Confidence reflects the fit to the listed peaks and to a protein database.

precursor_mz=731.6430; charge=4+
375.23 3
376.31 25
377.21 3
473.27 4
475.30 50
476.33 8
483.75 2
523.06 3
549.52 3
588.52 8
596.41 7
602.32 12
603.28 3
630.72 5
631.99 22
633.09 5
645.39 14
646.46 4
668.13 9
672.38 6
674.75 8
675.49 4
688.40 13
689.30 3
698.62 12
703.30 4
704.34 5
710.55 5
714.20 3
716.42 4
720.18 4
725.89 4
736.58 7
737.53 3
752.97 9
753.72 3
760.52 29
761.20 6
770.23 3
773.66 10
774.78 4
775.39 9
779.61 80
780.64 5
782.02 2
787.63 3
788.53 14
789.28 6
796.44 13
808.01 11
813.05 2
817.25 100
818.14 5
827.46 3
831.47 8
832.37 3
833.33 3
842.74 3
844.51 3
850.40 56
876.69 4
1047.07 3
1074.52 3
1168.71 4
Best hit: (+229.16)-SNLC(+57.02)ATWEALEAC(+57.02)K(+229.16)DAGLVK(+229.16) (prob. 0.99)
PTMs: a TMT 6/10/11-plex tag on the N-terminus, carbamidomethylation on C4, carbamidomethylation on C13, a TMT 6/10/11-plex tag on K14 and a TMT 6/10/11-plex tag on K20
Chemical formula: C119[13C]12H214N29[15N]3O38S2
Mass error: -4.2 ppm
Explained intensity: 42%
Cleavages seen: 12 of 19
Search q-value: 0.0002
Organism: Rattus norvegicus
Observed mass: 2922.543 Da
Residues whose order the peaks leave open: S1-C4, T6-A9, C13-K14
Annotation:
375.23 3 ?
376.31 25 y(1)
377.21 3 y(1) iso1
473.27 4 ?
475.30 50 y(2)
476.33 8 y(2) iso1
483.75 2 ?
523.06 3 ?
549.52 3 ?
588.52 8 y(3)
596.41 7 ?
602.32 12 ?
603.28 3 ?
630.72 5 ?
631.99 22 b(9)(2+)
633.09 5 ?
645.39 14 y(4)
646.46 4 y(4) iso1
668.13 9 ?
672.38 6 ?
674.75 8 ?
675.49 4 ?
688.40 13 b(10)(2+)
689.30 3 ?
698.62 12 ?
703.30 4 ?
704.34 5 b(4)
710.55 5 ?
714.20 3 ?
716.42 4 y(5)
720.18 4 ?
725.89 4 ?
736.58 7 ?
737.53 3 ?
752.97 9 b(11)(2+)
753.72 3 ?
760.52 29 ?
761.20 6 ?
770.23 3 ?
773.66 10 ?
774.78 4 ?
775.39 9 b(5)
779.61 80 b(12)-18(2+)
780.64 5 ?
782.02 2 ?
787.63 3 ?
788.53 14 b(12)(2+)
789.28 6 ?
796.44 13 ?
808.01 11 ?
813.05 2 ?
817.25 100 ?
818.14 5 ?
827.46 3 ?
831.47 8 y(6)
832.37 3 y(6) iso1
833.33 3 ?
842.74 3 ?
844.51 3 ?
850.40 56 ?
876.69 4 ?
1047.07 3 b(14)(2+)
1074.52 3 ?
1168.71 4 b(17)(2+)

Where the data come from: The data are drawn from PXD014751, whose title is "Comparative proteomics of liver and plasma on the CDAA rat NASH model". Sample from Rattus norvegicus. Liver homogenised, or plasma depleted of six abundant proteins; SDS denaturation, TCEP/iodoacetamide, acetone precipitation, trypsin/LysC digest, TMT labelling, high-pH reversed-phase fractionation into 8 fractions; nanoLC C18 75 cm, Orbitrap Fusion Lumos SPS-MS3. Experimental condition: strain: Han Wistar (RjHan:WI); time: 12 weeks on diet; diet: CDAA and CSAA animals mixed in one TMT plex. Proteolysis was carried out with trypsin. Acquisition: CID on Orbitrap Fusion Lumos. Fragment m/z values are accurate only to about 0.5.